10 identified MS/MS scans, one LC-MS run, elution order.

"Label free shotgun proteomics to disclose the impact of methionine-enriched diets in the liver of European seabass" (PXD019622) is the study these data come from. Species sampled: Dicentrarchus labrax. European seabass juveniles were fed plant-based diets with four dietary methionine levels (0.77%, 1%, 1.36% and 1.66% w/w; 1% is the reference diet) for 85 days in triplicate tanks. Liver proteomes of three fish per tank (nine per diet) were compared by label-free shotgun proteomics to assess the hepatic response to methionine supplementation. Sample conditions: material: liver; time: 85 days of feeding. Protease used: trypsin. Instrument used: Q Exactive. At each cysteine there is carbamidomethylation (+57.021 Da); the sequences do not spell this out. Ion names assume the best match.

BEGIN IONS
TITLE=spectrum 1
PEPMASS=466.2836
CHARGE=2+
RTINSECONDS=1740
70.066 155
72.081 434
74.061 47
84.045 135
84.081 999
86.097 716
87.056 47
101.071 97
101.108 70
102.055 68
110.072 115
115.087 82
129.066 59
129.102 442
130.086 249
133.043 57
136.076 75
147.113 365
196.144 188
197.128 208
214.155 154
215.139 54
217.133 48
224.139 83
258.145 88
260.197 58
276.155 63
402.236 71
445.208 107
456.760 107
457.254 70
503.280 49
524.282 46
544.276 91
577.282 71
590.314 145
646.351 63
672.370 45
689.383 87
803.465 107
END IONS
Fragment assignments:
| m/z | ion |
|---|---|
| 84.081 | Imm-K-17 |
| 86.097 | Imm-L/I |
| 129.102 | y1-18 |
| 72.081 | Imm-V |
| 147.113 | y1 |
| 130.086 | y1-17 |
| 70.066 | Imm-P |
| 84.045 | Imm-E-18 |
| 445.208 | internal-PFAE |
| 803.465 | y7 |
| 544.276 | internal-PFAEV |
| 689.383 | y6-17 |
| 402.236 | y7(2+) |
| 101.108 | a1 |
| 102.055 | Imm-E |
| 260.197 | y2 |
| 672.370 | b6 |
Rank 1: KPFAEVIK
Estimated probability: 0.90
Mods: none
Molecular formula: C45H74N10O11
Monoisotopic mass: 930.5539 Da
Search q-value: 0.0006
Residues the ladder does not order: P2-V6

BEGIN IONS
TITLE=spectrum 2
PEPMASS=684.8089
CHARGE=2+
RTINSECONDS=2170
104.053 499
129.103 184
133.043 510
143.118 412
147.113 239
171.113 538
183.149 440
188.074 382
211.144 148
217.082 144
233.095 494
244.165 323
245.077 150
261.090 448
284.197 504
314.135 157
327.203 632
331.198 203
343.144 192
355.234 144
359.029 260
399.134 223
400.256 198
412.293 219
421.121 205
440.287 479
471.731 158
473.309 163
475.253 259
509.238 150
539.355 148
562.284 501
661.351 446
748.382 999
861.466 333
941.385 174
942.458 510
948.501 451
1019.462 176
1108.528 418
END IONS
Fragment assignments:
| m/z | ion |
|---|---|
| 748.382 | y8 |
| 133.043 | Imm-C(cam) |
| 562.284 | y6 |
| 104.053 | Imm-M |
| 233.095 | a2 |
| 948.501 | y10 |
| 261.090 | b2 |
| 661.351 | y7 |
| 1108.528 | y11 |
| 861.466 | y9 |
| 244.165 | y2 |
| 475.253 | y5 |
| 147.113 | y1 |
| 421.121 | b3 |
| 331.198 | y3 |
| 129.103 | y1-18 |
Rank 1: MECSLSVSGSSPK
Estimated probability: 0.99
Mods: only the fixed ones
Molecular formula: C54H93N15O22S2
Monoisotopic mass: 1367.6061 Da
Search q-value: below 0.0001
Residues the ladder does not order: M1-E2, G9-S10
Further peaks fit a co-eluting peptide: GILAADESTGTM(+15.99)GK [z=2] - b2 171.113, b3 284.197, b4 355.234, y5 509.238, y9 941.385

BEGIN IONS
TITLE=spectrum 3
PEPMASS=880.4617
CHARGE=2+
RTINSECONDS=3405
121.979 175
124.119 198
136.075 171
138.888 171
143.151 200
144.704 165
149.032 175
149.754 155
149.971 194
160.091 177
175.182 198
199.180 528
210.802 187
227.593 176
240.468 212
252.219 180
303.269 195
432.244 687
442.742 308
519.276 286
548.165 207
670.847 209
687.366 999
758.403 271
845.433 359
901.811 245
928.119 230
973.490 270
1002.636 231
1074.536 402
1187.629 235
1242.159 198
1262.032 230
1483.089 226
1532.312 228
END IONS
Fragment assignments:
| m/z | ion |
|---|---|
| 687.366 | y7 |
| 432.244 | y4 |
| 199.180 | a2 |
| 1074.536 | y11 |
| 845.433 | y9 |
| 519.276 | y5 |
| 758.403 | y8 |
| 973.490 | y10 |
| 1187.629 | y12 |
Rank 1: ILDSGSLTQSAPASPTSK
Estimated probability: 0.90
Mods: none
Molecular formula: C74H126N20O29
Monoisotopic mass: 1758.9000 Da
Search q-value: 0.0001
Protein match: Regulatory-associated protein of mTOR (rptor, A0A8C4F5N0)
Residues the ladder does not order: I1-S6, P12-A13, P15-K18

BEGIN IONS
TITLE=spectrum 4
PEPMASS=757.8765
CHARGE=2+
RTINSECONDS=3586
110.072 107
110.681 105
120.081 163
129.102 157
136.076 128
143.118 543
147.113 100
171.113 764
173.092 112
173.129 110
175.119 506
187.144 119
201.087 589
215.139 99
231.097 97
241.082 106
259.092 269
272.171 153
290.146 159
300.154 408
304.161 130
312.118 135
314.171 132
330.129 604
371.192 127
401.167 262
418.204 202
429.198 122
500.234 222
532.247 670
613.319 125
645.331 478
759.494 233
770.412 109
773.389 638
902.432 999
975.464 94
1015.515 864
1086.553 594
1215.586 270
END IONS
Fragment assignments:
| m/z | ion |
|---|---|
| 902.432 | y7 |
| 1015.515 | y8 |
| 171.113 | b2 |
| 532.247 | y4 |
| 773.389 | y6 |
| 330.129 | internal-AEE |
| 1086.553 | y9 |
| 201.087 | internal-AE |
| 143.118 | a2 |
| 175.119 | y1 |
| 645.331 | y5 |
| 300.154 | b3 |
| 1215.586 | y10 |
| 259.092 | internal-EE |
| 401.167 | internal-AEEA |
| 500.234 | b5 |
| 418.204 | y3 |
| 290.146 | y2 |
| 312.118 | internal-AEE-18 |
| 314.171 | internal-EAL |
| 371.192 | internal-LEQ |
| 613.319 | b6 |
| 429.198 | b4 |
| 173.092 | internal-AE-28 |
| 241.082 | internal-EE-18 |
| 231.097 | internal-EE-28 |
Rank 1: VAEEALEQINQDR
Estimated probability: 0.99
Mods: none
Molecular formula: C62H103N19O25
Monoisotopic mass: 1513.7372 Da
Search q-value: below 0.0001
Residues the ladder does not order: V1-A2

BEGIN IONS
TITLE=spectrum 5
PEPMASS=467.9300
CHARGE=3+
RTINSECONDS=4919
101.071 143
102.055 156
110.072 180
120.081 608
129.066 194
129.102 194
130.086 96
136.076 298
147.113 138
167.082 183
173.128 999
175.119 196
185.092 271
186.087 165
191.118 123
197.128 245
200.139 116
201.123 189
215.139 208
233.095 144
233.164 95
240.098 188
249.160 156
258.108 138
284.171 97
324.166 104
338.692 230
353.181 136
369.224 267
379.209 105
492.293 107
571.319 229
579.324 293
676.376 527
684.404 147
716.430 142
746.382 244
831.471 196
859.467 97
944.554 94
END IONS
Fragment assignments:
| m/z | ion |
|---|---|
| 173.128 | a2 |
| 120.081 | Imm-F |
| 129.102 | y1-18 |
| 201.123 | b2 |
| 110.072 | Imm-H |
| 102.055 | Imm-E |
| 684.404 | y6 |
| 101.071 | Imm-Q |
| 147.113 | y1 |
| 324.166 | internal-SHV |
| 130.086 | y1-17 |
| 944.554 | y8 |
Rank 1: TVEQLFLSHVTK
Estimated probability: 0.99
Mods: none
Molecular formula: C64H104N16O19
Monoisotopic mass: 1400.7664 Da
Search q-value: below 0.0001
Residues the ladder does not order: T1-V2, E3-Q4, L5-F6, L7-T11

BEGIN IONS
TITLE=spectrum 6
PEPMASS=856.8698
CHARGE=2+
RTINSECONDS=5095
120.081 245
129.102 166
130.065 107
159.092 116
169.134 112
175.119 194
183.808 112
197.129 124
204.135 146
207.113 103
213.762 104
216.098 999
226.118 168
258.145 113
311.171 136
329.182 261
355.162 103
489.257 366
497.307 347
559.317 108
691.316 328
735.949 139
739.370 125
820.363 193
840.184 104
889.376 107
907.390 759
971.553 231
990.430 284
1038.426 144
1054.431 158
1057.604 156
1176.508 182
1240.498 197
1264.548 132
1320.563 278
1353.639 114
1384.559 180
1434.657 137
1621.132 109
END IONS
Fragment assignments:
| m/z | ion |
|---|---|
| 216.098 | b2 |
| 907.390 | y7 |
| 489.257 | y3 |
| 691.316 | y5 |
| 990.430 | y8-64 |
| 1320.563 | y11-64 |
| 329.182 | b3 |
| 1240.498 | y9 |
| 175.119 | y1 |
| 820.363 | y6 |
| 1176.508 | y9-64 |
| 1384.559 | y11 |
| 1054.431 | y8 |
| 311.171 | b3-18 |
| 159.092 | Imm-W |
| 258.145 | internal-LGS |
| 889.376 | y7-18 |
Rank 1: SQLGSWM(+15.99)SESDWQR
Estimated probability: 0.98
Mods: oxidation on M7
Molecular formula: C72H105N21O26S
Monoisotopic mass: 1711.7260 Da
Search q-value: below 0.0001
Protein match: phosphoenolpyruvate carboxykinase (GTP) (pck2, A0A8C4DW15)
Residues the ladder does not order: S1-Q2, G4-S5, S10-D11, W12-Q13

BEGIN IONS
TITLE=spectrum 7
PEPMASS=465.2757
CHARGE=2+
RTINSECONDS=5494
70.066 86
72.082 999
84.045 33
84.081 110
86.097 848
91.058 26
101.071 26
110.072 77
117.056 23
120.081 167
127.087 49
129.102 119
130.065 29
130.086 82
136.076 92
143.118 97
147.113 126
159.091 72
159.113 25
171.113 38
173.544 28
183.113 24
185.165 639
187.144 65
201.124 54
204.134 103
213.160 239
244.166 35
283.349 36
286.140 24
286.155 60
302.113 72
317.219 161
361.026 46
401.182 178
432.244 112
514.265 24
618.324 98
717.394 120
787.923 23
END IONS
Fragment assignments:
| m/z | ion |
|---|---|
| 72.082 | Imm-V |
| 86.097 | Imm-L/I |
| 185.165 | a2 |
| 213.160 | b2 |
| 401.182 | internal-VWD |
| 317.219 | y3 |
| 147.113 | y1 |
| 717.394 | y6 |
| 129.102 | y1-18 |
| 432.244 | y4 |
| 84.081 | Imm-K-17 |
| 204.134 | y2 |
| 618.324 | y5 |
| 143.118 | internal-IG-28 |
| 130.086 | y1-17 |
| 159.091 | Imm-W |
| 302.113 | internal-WD |
| 286.155 | internal-VW |
| 171.113 | internal-IG |
| 514.265 | internal-LVWD |
| 286.140 | internal-DIG |
Rank 1: VLVWDIGK
Estimated probability: 0.99
Mods: none
Molecular formula: C45H72N10O11
Monoisotopic mass: 928.5382 Da
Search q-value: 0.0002
Protein match: AP-3 complex subunit mu-1 (ap3m1, A0A8P4FZ12)
Residues the ladder does not order: V1-L2

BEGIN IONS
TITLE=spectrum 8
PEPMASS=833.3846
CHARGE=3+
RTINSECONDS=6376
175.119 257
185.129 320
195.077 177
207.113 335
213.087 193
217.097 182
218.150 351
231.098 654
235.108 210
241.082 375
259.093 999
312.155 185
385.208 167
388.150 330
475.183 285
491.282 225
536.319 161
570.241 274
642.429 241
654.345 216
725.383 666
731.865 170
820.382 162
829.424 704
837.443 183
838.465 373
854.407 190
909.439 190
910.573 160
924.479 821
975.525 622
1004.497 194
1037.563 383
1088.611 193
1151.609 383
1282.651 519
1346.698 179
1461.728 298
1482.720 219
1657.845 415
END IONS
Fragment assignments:
| m/z | ion |
|---|---|
| 259.093 | b2 |
| 829.424 | y15(2+) |
| 725.383 | y7 |
| 231.098 | a2 |
| 975.525 | y9 |
| 1657.845 | y15 |
| 241.082 | b2-18 |
| 838.465 | y8 |
| 218.150 | y2 |
| 207.113 | internal-FS-28 |
| 388.150 | b3-18 |
| 185.129 | internal-IA |
| 1461.728 | y13 |
| 475.183 | b4-18 |
| 570.241 | internal-PVDEE |
| 491.282 | y5 |
| 654.345 | y6 |
| 235.108 | internal-FS |
| 1088.611 | y10 |
| 909.439 | y16(2+) |
| 312.155 | internal-PVD |
| 217.097 | internal-FS-18 |
| 1346.698 | y12 |
Rank 1: EEFSSTCPVDEEIHIAYSSVAK
Estimated probability: 0.99
Mods: only the fixed ones
Molecular formula: C108H164N26O40S
Monoisotopic mass: 2497.1319 Da
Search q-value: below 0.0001
Protein match: Chloride intracellular channel protein (clic1, A0A8P4KKB7)
Residues the ladder does not order: F3-T6, P8-V9, S18-V20, A21-K22

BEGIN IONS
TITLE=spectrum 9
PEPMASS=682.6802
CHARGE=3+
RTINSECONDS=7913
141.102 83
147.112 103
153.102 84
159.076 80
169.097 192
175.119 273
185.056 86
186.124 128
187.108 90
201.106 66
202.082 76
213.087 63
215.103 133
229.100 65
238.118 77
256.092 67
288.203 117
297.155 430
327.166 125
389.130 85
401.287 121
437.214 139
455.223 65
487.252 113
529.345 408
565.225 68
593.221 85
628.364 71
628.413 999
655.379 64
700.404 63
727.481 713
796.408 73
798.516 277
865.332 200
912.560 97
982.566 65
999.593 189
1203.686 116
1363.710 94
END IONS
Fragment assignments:
| m/z | ion |
|---|---|
| 628.413 | y5 |
| 727.481 | y6 |
| 297.155 | internal-PAQ |
| 529.345 | y4 |
| 798.516 | y7 |
| 175.119 | y1 |
| 169.097 | internal-PA |
| 999.593 | y9 |
| 437.214 | b5-18 |
| 327.166 | b4 |
| 401.287 | y3 |
| 288.203 | y2 |
| 1203.686 | y11 |
| 912.560 | y8 |
| 1363.710 | y12 |
| 389.130 | internal-PMC |
| 593.221 | internal-PMCGF |
| 141.102 | internal-PA-28 |
| 159.076 | b2 |
| 238.118 | b3-18 |
| 202.082 | internal-SN |
| 796.408 | y14(2+) |
| 201.106 | internal-PM-28 |
| 455.223 | b5 |
| 229.100 | internal-PM |
| 982.566 | y9-17 |
Rank 1: GTPAQPMCGFSNAVVQILR
Estimated probability: 0.99
Mods: only the fixed ones
Molecular formula: C88H144N26O26S2
Monoisotopic mass: 2045.0187 Da
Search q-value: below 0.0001
Protein match: Glutaredoxin-related protein 5, mitochondrial (glrx5, A0A8C4H2B4)
Residues the ladder does not order: G1-T2, P3-A4, P6-M7, G9-F10

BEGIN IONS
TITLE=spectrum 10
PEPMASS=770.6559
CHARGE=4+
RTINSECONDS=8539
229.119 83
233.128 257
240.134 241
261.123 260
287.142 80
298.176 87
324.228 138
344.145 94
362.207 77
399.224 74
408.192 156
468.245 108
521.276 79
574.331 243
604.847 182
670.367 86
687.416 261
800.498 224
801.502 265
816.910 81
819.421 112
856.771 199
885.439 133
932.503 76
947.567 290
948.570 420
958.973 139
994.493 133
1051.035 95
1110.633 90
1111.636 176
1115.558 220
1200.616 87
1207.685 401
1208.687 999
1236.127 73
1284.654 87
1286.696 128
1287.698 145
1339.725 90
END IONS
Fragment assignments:
| m/z | ion |
|---|---|
| 1115.558 | y19(2+) |
| 856.771 | y23(3+) |
| 958.973 | y16(2+) |
| 994.493 | y17(2+) |
| 885.439 | y15(2+) |
| 1051.035 | y18(2+) |
| 1284.654 | y23(2+) |
| 1200.616 | y21(2+) |
| 816.910 | y14(2+) |
| 399.224 | b4 |
| 1236.127 | y22(2+) |
Rank 1: TSPLLPAAVELAFHTVNCSALNAEELRR
Estimated probability: 0.90
Mods: only the fixed ones
Molecular formula: C134H219N39O42S
Monoisotopic mass: 3078.5921 Da
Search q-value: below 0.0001
Residues the ladder does not order: T1-L4, A8-V9, T15-R28